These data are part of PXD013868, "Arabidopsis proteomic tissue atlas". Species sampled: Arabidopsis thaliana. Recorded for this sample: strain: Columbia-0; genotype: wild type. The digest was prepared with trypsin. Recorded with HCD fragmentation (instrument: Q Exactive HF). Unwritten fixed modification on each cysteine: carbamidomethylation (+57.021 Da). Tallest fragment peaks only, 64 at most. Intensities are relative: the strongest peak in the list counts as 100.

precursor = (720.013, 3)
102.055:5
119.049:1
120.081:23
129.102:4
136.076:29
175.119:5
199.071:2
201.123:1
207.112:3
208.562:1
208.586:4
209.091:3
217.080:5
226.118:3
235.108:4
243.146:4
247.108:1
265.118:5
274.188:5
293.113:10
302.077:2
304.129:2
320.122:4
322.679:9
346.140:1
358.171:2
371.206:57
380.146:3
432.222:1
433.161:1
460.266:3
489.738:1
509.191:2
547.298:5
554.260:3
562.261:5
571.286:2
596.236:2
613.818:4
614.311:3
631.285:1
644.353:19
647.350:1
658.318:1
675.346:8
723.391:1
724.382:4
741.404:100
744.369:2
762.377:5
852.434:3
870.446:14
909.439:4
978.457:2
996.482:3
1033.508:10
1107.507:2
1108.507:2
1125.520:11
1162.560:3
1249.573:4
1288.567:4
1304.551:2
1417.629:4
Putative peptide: NKDGFISFSEYEPPSWVR - firm
PTMs: none
Formula: C100H140N24O30
Calculated monoisotopic mass: 2157.0167 Da
Intensity explained: 90%
Bond coverage: 15 of 17
Measured neutral mass: 2157.017 Da
Order not shown by the fragments: N1-K2, G4-F5
Peak labels: 102.055: E immonium; 120.081: F immonium; 136.076: Y immonium; 175.119: y_1; 199.071: SE-18 internal; 201.123: IS internal; 207.112: SF-28 internal; 217.080: SE internal; 226.118: b_2-17; 235.108: SF internal; 243.146: b_2; 265.118: EY-28 internal; 274.188: y_2; 293.113: EY internal; 320.122: DGF internal; 322.679: y_5(2+); 358.171: b_3; 371.206: y_6(2+); 380.146: SEY internal; 460.266: y_3; 489.738: b_9-18(2+); 509.191: SEYE internal; 547.298: y_4; 554.260: b_10-18(2+); 562.261: b_5; 644.353: y_5; 647.350: a_6; 658.318: b_6-17; 675.346: b_6; 723.391: y_6-18; 724.382: y_6-17; 741.404: y_6; 744.369: b_7-18; 762.377: b_7; 852.434: y_7-18; 870.446: y_7; 909.439: b_8; 996.482: b_9; 1033.508: y_8; 1107.507: b_10-18; 1108.507: b_10-18 isotope; 1125.520: b_10; 1162.560: y_9; 1249.573: y_10; 1417.629: b_12